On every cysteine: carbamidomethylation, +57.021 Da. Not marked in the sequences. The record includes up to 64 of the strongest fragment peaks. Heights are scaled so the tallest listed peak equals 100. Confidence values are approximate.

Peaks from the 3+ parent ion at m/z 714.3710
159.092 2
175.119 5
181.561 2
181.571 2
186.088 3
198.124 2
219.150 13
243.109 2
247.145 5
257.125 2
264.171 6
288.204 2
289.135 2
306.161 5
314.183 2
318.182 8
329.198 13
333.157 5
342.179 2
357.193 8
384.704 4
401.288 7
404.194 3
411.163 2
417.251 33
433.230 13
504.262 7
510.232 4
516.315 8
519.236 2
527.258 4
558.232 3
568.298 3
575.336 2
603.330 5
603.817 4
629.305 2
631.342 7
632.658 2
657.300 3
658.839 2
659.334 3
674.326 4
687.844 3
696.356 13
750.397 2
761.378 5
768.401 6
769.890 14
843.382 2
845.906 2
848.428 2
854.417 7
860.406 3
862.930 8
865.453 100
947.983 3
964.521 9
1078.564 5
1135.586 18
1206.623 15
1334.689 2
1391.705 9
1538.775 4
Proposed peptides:
  VFK[+42.0106]WFGQAGNVPHDDILR (99%)
Mods: acetylation on K3; Formula: C100H145N27O26; Monoisotopic mass: 2140.0854 Da; Precursor error: +2.7 ppm; Cleavages seen: 16 of 17; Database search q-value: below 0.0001; Measured neutral mass: 2140.091 Da
Assigned peaks:
m/z 865.453: y7
m/z 417.251: b3
m/z 1135.586: y10
m/z 1206.623: y11
m/z 769.890: y14^2
m/z 219.150: a2
m/z 696.356: y13^2
m/z 433.230: y7^2
m/z 329.198: internal-K[+42.0106]W-28
m/z 964.521: y8
m/z 1391.705: y13
m/z 318.182: internal-FK[+42.0106]
m/z 357.193: internal-K[+42.0106]W
m/z 862.930: y15^2
m/z 516.315: y4
m/z 631.342: y5
m/z 854.417: y15-17^2
m/z 504.262: internal-FK[+42.0106]W
m/z 401.288: y3
m/z 768.401: y6
m/z 175.119: y1
m/z 603.330: b4
m/z 247.145: b2
m/z 1078.564: y9
m/z 333.157: internal-FGQ
m/z 761.378: y14-17^2
m/z 603.817: y11^2
m/z 1538.775: y14
m/z 384.704: y6^2
m/z 659.334: y12-17^2
m/z 568.298: y10^2
m/z 687.844: y13-17^2
m/z 186.088: internal-GQ
m/z 404.194: internal-FGQA
m/z 947.983: y16^2
m/z 848.428: y7-17
m/z 243.109: internal-AGN
m/z 750.397: b5
m/z 288.204: y2
m/z 658.839: y12-18^2
m/z 159.092: imm(W)
m/z 342.179: internal-AGNV
m/z 257.125: internal-GQA
m/z 575.336: a4
m/z 1334.689: y12
m/z 519.236: internal-WFGQ

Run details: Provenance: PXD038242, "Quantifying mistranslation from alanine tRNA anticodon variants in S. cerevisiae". The sample was sourced from Saccharomyces cerevisiae. Conditions of this sample: material: cells; medium: medium lacking leucine and uracil. Proteins were cut into peptides with trypsin. Instrument: Orbitrap Eclipse (fragmentation by HCD).